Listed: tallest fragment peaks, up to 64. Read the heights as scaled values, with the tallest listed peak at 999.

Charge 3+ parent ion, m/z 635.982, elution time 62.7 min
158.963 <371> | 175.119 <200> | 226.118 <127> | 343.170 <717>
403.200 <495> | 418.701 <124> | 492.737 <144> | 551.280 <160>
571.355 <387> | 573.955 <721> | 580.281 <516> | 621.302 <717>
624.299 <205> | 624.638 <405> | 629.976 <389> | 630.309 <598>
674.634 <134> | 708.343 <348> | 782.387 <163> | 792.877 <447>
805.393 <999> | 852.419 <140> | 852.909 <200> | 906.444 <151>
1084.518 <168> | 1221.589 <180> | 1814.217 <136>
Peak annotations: 175.119 y(1) +R, 580.281 y(5), 708.343 y(6) +Q, 805.393 y(7) +P, 403.200 y(7)²⁺, 906.444 y(8) +T, 1221.589 y(11) +PAF, 573.955 y(15)³⁺, 343.170 b(3) +GER, 782.387 b(7), 792.877 b(15)²⁺, 418.701 b(8)-NH3²⁺, 1084.518 b(10)-NH3, 629.976 precursor-H2O³⁺, 630.309 precursor-NH3³⁺, 226.118 int PQ
Possible identities: {"GERGERPAFTPQSGNFR": "99%"}
Formula: C81H124N28O26; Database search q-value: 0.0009; Neutral mass: 1904.924 Da

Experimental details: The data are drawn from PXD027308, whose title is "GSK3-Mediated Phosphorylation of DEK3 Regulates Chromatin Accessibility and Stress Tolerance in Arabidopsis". The sample was obtained from Arabidopsis thaliana. Sample conditions: material: seedling nuclei; time: 10 days old; genotype: DEK3 T313D-GFP (phospho-mimic); treatment: GFP immunoprecipitation; extract: anti-GFP pull-down of cross-linked nuclear extract. The proteins underwent trypsin digestion. Mass spectrometer Q Exactive, fragmentation HCD.